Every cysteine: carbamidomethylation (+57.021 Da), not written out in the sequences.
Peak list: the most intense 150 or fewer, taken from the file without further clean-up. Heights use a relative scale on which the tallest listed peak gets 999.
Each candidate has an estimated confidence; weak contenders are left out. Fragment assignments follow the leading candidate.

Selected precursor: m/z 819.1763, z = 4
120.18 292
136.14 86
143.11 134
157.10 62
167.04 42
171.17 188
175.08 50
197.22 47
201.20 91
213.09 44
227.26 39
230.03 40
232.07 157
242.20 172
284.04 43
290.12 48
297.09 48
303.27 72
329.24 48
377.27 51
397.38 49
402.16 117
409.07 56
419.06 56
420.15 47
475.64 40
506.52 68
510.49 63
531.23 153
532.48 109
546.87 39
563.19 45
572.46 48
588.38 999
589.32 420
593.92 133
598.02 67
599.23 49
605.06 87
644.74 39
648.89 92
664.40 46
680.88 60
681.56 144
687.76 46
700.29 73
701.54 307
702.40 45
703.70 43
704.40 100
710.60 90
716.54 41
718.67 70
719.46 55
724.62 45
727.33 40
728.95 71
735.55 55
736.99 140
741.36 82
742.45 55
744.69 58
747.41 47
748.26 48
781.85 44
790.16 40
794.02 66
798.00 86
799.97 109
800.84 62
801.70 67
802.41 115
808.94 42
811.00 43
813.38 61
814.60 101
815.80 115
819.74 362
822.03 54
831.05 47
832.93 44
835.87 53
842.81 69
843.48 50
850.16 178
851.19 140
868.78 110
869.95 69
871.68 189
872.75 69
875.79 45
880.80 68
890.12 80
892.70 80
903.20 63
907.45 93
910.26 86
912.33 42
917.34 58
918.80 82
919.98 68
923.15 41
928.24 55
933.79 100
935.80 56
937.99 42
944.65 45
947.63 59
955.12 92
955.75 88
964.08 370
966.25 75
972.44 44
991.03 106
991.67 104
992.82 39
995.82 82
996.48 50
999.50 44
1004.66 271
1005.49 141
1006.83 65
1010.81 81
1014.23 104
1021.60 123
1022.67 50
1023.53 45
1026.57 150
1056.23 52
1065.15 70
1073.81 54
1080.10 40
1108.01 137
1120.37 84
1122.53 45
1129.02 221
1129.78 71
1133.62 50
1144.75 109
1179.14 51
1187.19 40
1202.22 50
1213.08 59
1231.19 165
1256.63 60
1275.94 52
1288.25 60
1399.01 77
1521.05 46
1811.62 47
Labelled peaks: 120.18 [imm. F], 175.08 [y1+], 197.22 [b2-H2O+], 232.07 [y2+], 303.27 [y3+], 402.16 [y4+], 531.23 [y5+], 588.38 [y6+], 589.32 [y6+ isotope], 701.54 [y7+], 702.40 [y7+ isotope], 727.33 [b7+], 814.60 [y8+], 850.16 [b14++], 871.68 [y9+], 872.75 [y9+ isotope], 892.70 [y23+++], 955.12 [b16-H2O++], 964.08 [b16++], 1129.02 [b19++], 1202.22 [b20++]
Best hit: LTVDAVKEREEWELLN[Deamidated]NSQFGLLGEVAGR (tentative); alternatively LTVDAVKEREEWELLNN[Deamidated]SQFGLLGEVAGR (doubtful)
Localization is not certain.
Neutral mass: 3272.676 Da

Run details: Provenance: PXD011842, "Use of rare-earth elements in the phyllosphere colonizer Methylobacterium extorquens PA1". The sample derives from Methylorubrum extorquens PA1. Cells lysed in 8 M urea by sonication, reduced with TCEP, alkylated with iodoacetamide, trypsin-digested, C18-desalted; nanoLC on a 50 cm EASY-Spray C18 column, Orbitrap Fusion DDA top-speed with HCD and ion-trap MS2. Sample conditions: strain: PA1; material: bacterial cells. The proteins had been digested by trypsin. Instrument and fragmentation method: Orbitrap Fusion, HCD. Fragments were measured at unit resolution, so match them within 0.5 m/z.